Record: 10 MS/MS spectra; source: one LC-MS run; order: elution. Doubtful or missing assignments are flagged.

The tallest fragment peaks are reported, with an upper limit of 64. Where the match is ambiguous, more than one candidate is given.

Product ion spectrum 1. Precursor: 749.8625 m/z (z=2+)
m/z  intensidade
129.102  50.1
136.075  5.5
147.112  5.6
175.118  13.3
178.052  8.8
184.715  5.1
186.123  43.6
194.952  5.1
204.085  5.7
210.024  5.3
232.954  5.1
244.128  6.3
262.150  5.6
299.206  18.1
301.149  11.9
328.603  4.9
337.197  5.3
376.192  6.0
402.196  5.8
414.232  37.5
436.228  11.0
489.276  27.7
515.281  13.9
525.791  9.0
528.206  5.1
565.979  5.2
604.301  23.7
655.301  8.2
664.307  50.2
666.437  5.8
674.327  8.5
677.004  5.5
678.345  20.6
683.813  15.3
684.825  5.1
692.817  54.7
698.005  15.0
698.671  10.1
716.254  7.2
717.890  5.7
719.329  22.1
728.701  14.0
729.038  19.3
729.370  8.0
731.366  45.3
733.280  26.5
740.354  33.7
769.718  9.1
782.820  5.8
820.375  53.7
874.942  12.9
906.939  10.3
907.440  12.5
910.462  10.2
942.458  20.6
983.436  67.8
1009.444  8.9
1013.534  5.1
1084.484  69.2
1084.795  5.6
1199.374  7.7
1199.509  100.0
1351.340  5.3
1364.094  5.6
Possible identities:
1) IGKDTYTDDLNSR as its M+1 isotope, probability 99%
Bond coverage: 12 of 12
Neutral mass: 1497.710 Da (M+1 peak)
Ion assignments: 175.118 [y1], 262.150 [y2], 376.192 [y3], 489.276 [y4], 604.301 [y5], 719.329 [y6], 820.375 [y7], 983.436 [y8], 1084.484 [y9], 1199.509 [y10], 664.307 [y11^2+], 692.817 [y12^2+], 299.206 [b3], 414.232 [b4], 515.281 [b5], 678.345 [b6], 1009.444 [b9], 655.301 [y11-18^2+], 683.813 [y12-18^2+], 740.354 [parent-18^2+], 186.123 [int GK], 244.128 [int KD], 301.149 [int GKD], 402.196 [int GKDT], 136.075 [immonium Y]

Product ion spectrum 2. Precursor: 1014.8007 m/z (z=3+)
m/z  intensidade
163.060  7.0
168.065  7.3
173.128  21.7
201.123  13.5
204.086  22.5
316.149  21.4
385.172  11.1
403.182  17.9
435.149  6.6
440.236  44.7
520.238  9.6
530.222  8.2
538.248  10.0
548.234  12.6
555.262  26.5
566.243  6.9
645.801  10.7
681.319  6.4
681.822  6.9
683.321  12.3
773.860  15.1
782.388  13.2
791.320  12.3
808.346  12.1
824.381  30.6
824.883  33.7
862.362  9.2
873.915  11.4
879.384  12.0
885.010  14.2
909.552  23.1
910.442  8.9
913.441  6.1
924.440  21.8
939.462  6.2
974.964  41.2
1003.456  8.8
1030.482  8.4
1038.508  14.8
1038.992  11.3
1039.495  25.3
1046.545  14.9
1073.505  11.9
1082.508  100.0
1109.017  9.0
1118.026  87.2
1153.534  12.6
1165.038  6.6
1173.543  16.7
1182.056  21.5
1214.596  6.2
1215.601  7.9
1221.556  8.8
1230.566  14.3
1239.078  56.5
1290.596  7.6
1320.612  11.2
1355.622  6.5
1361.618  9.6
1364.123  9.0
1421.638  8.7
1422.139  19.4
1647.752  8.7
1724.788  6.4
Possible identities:
1) SLDSYNQASQTTVTGQAHDQQVQN(deam)GHAR, probability 99%
Bond coverage: 22 of 27
Neutral mass: 3041.380 Da
Ion assignments: 440.236 [y4], 555.262 [y5], 683.321 [y6], 782.388 [y7], 910.442 [y8], 1038.508 [y9], 1153.534 [y10], 1290.596 [y11], 645.801 [y11^2+], 1361.618 [y12], 681.319 [y12^2+], 773.860 [y14^2+], 1647.752 [y15], 824.381 [y15^2+], 873.915 [y16^2+], 924.440 [y17^2+], 974.964 [y18^2+], 1038.992 [y19^2+], 1082.508 [y20^2+], 1118.026 [y21^2+], 1182.056 [y22^2+], 1239.078 [y23^2+], 1320.612 [y24^2+], 1364.123 [y25^2+], 1421.638 [y26^2+], 201.123 [b2], 316.149 [b3], 403.182 [b4], 566.243 [b5], 808.346 [b7], 879.384 [b8], 1030.482 [y19-17^2+], 1073.505 [y20-18^2+], 1109.017 [y21-18^2+], 1173.543 [y22-17^2+], 1230.566 [y23-17^2+], 1355.622 [y25-17^2+], 385.172 [b4-18], 548.234 [b5-18], 791.320 [b7-17], 862.362 [b8-17], 173.128 [a2], 538.248 [a5], 681.822 [y12^2+ M+1], 824.883 [y15^2+ M+1], 1039.495 [y19^2+ M+1], 1422.139 [y26^2+ M+1]

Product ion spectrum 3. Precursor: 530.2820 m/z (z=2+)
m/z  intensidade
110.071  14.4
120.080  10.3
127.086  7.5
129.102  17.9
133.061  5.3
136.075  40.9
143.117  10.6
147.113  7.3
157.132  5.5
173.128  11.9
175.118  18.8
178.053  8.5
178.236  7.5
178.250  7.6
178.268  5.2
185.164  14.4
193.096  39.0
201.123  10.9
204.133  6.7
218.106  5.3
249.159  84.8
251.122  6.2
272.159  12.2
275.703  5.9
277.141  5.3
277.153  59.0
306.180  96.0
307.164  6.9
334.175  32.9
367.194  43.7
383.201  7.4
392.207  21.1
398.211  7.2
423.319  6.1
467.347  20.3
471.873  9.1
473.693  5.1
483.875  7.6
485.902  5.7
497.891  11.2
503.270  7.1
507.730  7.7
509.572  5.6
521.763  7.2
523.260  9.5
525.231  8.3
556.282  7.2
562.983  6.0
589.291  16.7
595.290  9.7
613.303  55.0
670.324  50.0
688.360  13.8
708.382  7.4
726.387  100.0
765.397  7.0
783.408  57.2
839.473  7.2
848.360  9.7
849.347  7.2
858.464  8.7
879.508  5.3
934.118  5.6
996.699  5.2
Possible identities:
1) YLIGTGGH(cam)GK, probability 60%
2) something unlisted, probability 40%
Neutral mass: 1058.549 Da
Ion assignments: 147.113 [y1], 204.133 [y2], 398.211 [y3], 613.303 [y6], 670.324 [y7], 783.408 [y8], 392.207 [y8^2+], 277.153 [b2], 129.102 [y1-18], 595.290 [y6-18], 765.397 [y8-18], 383.201 [y8-18^2+], 249.159 [a2], 521.763 [parent-17^2+], 272.159 [int IGT], 110.071 [immonium H], 136.075 [immonium Y]

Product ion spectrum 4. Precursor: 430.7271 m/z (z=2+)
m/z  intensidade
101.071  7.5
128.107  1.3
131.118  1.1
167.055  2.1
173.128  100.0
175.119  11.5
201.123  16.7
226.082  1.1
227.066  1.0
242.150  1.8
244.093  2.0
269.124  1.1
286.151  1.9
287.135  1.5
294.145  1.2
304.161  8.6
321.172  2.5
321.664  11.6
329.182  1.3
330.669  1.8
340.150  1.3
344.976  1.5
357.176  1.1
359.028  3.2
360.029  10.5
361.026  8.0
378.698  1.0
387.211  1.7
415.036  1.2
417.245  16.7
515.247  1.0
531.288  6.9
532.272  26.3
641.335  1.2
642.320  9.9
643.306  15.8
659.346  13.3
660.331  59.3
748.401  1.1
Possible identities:
1) SLQN(deam)LER, probability 99%
Bond coverage: 6 of 6
Neutral mass: 859.440 Da
Ion assignments: 175.119 [y1], 304.161 [y2], 417.245 [y3], 532.272 [y4], 660.331 [y5], 330.669 [y5^2+], 387.211 [y6^2+], 201.123 [b2], 329.182 [b3], 286.151 [y2-18], 287.135 [y2-17], 515.247 [y4-17], 642.320 [y5-18], 643.306 [y5-17], 321.664 [y5-18^2+], 378.698 [y6-17^2+], 173.128 [a2], 242.150 [int LQ], 244.093 [int QN(deam)], 357.176 [int LQN(deam)], 101.071 [immonium Q]

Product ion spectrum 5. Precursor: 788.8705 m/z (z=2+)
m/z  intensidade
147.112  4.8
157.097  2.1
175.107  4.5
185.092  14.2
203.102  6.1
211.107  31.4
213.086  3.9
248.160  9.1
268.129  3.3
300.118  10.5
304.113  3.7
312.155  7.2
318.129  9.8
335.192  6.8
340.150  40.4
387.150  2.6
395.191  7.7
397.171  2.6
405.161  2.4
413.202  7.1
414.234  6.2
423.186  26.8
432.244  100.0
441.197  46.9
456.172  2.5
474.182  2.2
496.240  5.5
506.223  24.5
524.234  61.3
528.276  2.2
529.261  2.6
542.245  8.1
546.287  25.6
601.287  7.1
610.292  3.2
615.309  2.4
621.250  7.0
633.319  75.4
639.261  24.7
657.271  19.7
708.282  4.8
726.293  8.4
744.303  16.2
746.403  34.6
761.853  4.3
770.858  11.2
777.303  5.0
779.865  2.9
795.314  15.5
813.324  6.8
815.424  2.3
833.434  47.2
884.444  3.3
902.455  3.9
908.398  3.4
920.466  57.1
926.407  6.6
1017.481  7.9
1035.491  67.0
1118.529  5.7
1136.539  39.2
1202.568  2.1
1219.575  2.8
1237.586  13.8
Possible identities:
1) LN(-nh3)ETTDSSISNPSTK, probability 75%
2) something unlisted, probability 25%
Neutral mass: 1575.726 Da
Ion assignments: 147.112 [y1], 248.160 [y2], 335.192 [y3], 432.244 [y4], 546.287 [y5], 633.319 [y6], 746.403 [y7], 833.434 [y8], 920.466 [y9], 1035.491 [y10], 1136.539 [y11], 1237.586 [y12], 211.107 [b2], 340.150 [b3], 441.197 [b4], 542.245 [b5], 657.271 [b6], 744.303 [b7], 414.234 [y4-18], 528.276 [y5-18], 529.261 [y5-17], 615.309 [y6-18], 815.424 [y8-18], 902.455 [y9-18], 1017.481 [y10-18], 1118.529 [y11-18], 1219.575 [y12-18], 610.292 [y12-18^2+], 423.186 [b4-18], 524.234 [b5-18], 639.261 [b6-18], 726.293 [b7-18], 813.324 [b8-18], 926.407 [b9-18], 312.155 [a3], 413.202 [a4], 779.865 [parent-18^2+], 157.097 [int PS-28], 175.107 [int TT-28], 185.092 [int PS], 203.102 [int TT], 300.118 [int TTD-18], 304.113 [int TDS], 318.129 [int TTD], 405.161 [int TTDS]

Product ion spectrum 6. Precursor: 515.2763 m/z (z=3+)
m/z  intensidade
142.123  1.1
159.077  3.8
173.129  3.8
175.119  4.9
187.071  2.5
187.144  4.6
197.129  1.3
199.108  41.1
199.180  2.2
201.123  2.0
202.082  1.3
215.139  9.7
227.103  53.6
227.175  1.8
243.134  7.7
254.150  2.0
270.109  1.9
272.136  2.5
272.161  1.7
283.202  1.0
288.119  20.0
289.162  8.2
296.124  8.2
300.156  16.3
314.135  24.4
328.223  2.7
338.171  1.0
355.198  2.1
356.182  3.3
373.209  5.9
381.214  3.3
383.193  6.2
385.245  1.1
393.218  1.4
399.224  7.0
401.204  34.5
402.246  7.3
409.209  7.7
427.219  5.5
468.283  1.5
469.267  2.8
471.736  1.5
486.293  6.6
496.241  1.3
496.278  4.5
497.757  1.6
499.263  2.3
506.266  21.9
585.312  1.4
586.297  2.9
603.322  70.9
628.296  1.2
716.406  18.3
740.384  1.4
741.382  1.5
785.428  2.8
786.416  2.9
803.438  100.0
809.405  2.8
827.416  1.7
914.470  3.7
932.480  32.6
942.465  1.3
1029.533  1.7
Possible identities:
1) ITGELPESISNINR as its M+1 isotope, probability 99%
Bond coverage: 11 of 13
Neutral mass: 1542.807 Da (M+1 peak)
Ion assignments: 175.119 [y1], 289.162 [y2], 402.246 [y3], 603.322 [y5], 716.406 [y6], 803.438 [y7], 932.480 [y8], 1029.533 [y9], 215.139 [b2], 272.161 [b3], 401.204 [b4], 740.384 [b7], 827.416 [b8], 272.136 [y2-17], 499.263 [y4-17], 585.312 [y5-18], 586.297 [y5-17], 785.428 [y7-18], 786.416 [y7-17], 393.218 [y7-18^2+], 914.470 [y8-18], 506.266 [y9-18^2+], 197.129 [b2-18], 254.150 [b3-18], 383.193 [b4-18], 496.278 [b5-18], 809.405 [b8-18], 187.144 [a2], 373.209 [a4], 159.077 [int TG], 173.129 [int SI-28], 187.071 [int GE], 199.108 [int PE-28], 201.123 [int SI], 202.082 [int SN], 227.103 [int PE], 243.134 [int EL], 270.109 [int TGE-18], 288.119 [int TGE], 296.124 [int PES-18], 300.156 [int GEL], 314.135 [int PES], 427.219 [int LPES], 628.296 [int PESISN], 741.382 [b7 M+1]

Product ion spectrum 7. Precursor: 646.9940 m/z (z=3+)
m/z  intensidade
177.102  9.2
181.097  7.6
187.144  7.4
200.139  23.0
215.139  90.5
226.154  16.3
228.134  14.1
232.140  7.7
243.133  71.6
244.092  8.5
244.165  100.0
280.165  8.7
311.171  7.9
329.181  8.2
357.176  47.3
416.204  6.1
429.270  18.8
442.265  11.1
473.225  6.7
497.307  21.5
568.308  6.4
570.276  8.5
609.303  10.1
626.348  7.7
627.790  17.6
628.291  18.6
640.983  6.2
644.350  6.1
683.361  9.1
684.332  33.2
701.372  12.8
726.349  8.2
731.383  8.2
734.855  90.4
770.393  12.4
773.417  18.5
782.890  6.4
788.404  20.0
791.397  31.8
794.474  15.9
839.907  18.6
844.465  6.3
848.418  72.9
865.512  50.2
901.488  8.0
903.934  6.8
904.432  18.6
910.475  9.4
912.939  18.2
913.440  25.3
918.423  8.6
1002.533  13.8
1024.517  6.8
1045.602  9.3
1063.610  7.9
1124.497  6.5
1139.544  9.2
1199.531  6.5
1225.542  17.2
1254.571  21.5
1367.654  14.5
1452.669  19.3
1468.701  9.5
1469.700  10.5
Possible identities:
1) LENLTLDDNHFEGPVPK as its M+1 isotope, probability 99%
Bond coverage: 13 of 16
Neutral mass: 1937.960 Da (M+1 peak)
Ion assignments: 244.165 [y2], 497.307 [y5], 626.348 [y6], 773.417 [y7], 910.475 [y8], 1024.517 [y9], 1139.544 [y10], 570.276 [y10^2+], 1254.571 [y11], 627.790 [y11^2+], 1367.654 [y12], 684.332 [y12^2+], 1468.701 [y13], 734.855 [y13^2+], 791.397 [y14^2+], 848.418 [y15^2+], 912.939 [y16^2+], 243.133 [b2], 357.176 [b3], 226.154 [y2-18], 782.890 [y14-17^2+], 839.907 [y15-17^2+], 903.934 [y16-18^2+], 904.432 [y16-17^2+], 215.139 [a2], 329.181 [a3], 640.983 [parent-17^3+], 200.139 [int NL-28], 228.134 [int NL], 244.092 [int EN], 442.265 [int NLTL], 628.291 [y11^2+ M+1], 913.440 [y16^2+ M+1], 1469.700 [y13 M+1]

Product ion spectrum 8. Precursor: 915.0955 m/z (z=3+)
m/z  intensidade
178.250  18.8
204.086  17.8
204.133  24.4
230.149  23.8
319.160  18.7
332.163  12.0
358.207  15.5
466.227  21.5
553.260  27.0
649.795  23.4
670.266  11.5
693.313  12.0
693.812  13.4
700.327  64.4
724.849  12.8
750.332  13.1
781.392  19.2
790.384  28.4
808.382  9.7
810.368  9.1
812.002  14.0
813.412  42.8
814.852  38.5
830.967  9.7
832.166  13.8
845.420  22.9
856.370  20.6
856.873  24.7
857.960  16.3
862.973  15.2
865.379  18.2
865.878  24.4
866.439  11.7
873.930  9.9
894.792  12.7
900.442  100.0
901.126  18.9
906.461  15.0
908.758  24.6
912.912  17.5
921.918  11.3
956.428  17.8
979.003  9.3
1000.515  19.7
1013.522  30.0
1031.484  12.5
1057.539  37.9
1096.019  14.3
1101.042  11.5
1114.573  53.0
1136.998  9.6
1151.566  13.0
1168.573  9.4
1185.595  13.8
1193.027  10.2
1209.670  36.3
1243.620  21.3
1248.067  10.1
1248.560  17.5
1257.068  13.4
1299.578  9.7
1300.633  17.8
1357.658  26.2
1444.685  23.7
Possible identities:
1) TKQIEEHTDSESGGETLSIFSFDGK as its M+1 isotope, probability 99%
Bond coverage: 16 of 24
Neutral mass: 2742.265 Da (M+1 peak)
Ion assignments: 204.133 [y2], 319.160 [y3], 466.227 [y4], 553.260 [y5], 700.327 [y6], 813.412 [y7], 900.442 [y8], 1013.522 [y9], 1114.573 [y10], 1243.620 [y11], 1300.633 [y12], 1357.658 [y13], 1444.685 [y14], 1193.027 [y22^2+], 1257.068 [y23^2+], 230.149 [b2], 358.207 [b3], 866.439 [b7], 649.795 [b11^2+], 693.313 [b12^2+], 750.332 [b14^2+], 814.852 [b15^2+], 865.379 [b16^2+], 921.918 [b17^2+], 1248.067 [y23-18^2+], 1248.560 [y23-17^2+], 856.370 [b16-18^2+], 912.912 [b17-18^2+], 956.428 [b18-18^2+], 908.758 [parent-18^3+], 693.812 [b12^2+ M+1], 856.873 [b16-18^2+ M+1], 865.878 [b16^2+ M+1]

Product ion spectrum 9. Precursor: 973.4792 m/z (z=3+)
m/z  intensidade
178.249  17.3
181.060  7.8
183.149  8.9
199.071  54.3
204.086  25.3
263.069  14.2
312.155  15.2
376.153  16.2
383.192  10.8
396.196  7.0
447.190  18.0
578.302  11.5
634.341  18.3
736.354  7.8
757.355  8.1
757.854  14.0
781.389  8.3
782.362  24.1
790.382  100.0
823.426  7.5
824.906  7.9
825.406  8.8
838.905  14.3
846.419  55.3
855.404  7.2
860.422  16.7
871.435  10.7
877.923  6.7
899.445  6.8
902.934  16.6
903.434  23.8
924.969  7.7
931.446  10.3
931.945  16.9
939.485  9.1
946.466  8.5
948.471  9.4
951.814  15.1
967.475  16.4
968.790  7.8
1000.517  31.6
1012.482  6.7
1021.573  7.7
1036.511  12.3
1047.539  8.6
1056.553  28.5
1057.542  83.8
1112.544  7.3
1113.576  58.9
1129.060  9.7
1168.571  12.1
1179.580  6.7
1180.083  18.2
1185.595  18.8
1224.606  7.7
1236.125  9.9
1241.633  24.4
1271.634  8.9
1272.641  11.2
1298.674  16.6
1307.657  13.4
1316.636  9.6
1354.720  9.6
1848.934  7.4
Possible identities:
1) DM(ox)LALTHVDVSH(cam)NNLQGPIPDNAAFR, probability 20%
2) DM(ox)LALTH(cam)VDVSHNNLQGPIPDNAAFR, probability 15%
3) something unlisted, probability 65%
Same sequence; the site is what is uncertain.
Neutral mass: 2917.416 Da
Ion assignments (best match): 578.302 [y5], 790.382 [y7], 1000.517 [y9], 1057.542 [y10], 1185.595 [y11], 1298.674 [y12], 1180.083 [y21^2+], 263.069 [b2], 376.153 [b3], 447.190 [b4], 1012.482 [b9], 931.446 [b16^2+], 1168.571 [y11-17], 199.071 [b2-64], 312.155 [b3-64], 383.192 [b4-64], 948.471 [b9-64], 1047.539 [b10-64], 967.475 [parent-18^3+], 931.945 [b16^2+ M+1]

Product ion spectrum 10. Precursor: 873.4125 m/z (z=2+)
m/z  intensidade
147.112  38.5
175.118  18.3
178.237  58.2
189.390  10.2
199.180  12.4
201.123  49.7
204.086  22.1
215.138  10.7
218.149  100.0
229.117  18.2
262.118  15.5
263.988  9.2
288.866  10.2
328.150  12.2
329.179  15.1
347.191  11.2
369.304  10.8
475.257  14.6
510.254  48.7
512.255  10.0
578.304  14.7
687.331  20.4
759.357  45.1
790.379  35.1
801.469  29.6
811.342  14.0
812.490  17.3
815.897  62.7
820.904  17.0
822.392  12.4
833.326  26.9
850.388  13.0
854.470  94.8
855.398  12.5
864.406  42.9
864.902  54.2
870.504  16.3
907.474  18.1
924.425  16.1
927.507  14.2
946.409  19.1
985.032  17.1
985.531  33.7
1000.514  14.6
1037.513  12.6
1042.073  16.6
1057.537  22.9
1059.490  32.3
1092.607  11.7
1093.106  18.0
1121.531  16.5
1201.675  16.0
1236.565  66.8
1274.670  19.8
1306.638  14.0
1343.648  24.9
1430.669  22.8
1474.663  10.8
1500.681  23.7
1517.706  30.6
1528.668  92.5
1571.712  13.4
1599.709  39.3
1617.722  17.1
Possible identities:
1) DISSGNILLGEDYEAK, carrying a sodium ion in place of a proton (+21.982 Da) at an undetermined site, probability 90%
Neutral mass: 1744.810 Da
Ion assignments: 147.112 [y1], 218.149 [y2], 347.191 [y3], 510.254 [y4], 833.326 [y7], 946.409 [y8], 1059.490 [y9], 1343.648 [y12], 1430.669 [y13], 1517.706 [y14], 759.357 [y14^2+], 815.897 [y15^2+], 229.117 [b2], 687.331 [b7], 1121.531 [b11], 1236.565 [b12], 1528.668 [b14], 1599.709 [b15], 329.179 [y3-18], 1500.681 [y14-17], 201.123 [a2], 1571.712 [a15], 864.406 [parent-18^2+], 864.902 [parent-17^2+]

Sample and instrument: Derived from Arabidopsis thaliana. Sample details: material: seedlings, MIK2-HA gel band; genotype: 35S::MIK2-HA overexpression; time: 2 weeks; medium: 1/2 MS plates; extract: anti-HA immunoprecipitation, in-gel trypsin digest. Cleavage enzyme: trypsin. Fragmentation was carried out by HCD, with Orbitrap Fusion Lumos as the instrument.